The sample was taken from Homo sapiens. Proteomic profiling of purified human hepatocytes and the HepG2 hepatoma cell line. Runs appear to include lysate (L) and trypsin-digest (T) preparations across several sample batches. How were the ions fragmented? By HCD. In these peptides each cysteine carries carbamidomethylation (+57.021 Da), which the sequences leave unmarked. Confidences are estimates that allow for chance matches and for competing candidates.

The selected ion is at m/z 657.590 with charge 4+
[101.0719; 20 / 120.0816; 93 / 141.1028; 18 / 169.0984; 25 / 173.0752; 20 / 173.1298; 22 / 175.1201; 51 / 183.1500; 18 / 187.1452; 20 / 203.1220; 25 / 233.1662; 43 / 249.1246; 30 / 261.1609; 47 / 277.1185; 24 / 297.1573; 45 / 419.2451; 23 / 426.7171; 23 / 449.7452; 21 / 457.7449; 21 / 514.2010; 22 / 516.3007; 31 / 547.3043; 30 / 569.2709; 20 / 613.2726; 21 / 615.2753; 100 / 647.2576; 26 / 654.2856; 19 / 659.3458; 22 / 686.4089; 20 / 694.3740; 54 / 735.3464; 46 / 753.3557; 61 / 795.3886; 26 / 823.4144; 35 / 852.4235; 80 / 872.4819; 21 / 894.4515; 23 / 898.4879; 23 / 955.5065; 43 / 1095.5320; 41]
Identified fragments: 175.1201 y1 +R | 419.2451 y3 +ML | 547.3043 y4 +Q | 694.3740 y5 +F | 823.4144 y6 +E | 894.4515 y7 +A | 1095.5320 y9 +SN | 654.2856 b7 | 753.3557 b8 +V | 852.4235 b9 +V | 426.7171 b9²⁺ | 735.3464 b8-H2O | 141.1028 int(AP-CO) | 169.0984 int(AP) | 249.1246 int(EF-CO) | 277.1185 int(EF) | 297.1573 int(PAQ) | 101.0719 imm Q | 120.0816 imm F
Proposed sequence: GVHTGDSVVVAPAQTLSNAEFQMLR
ID confidence: high, 90%
Modified residues: none | Intensity explained: 55% | From protein: Carbamoyl-phosphate synthase [ammonia], mitochondrial (CPS1, P31327) | Residues: 657-681 | Neutral mass: 2626.331 Da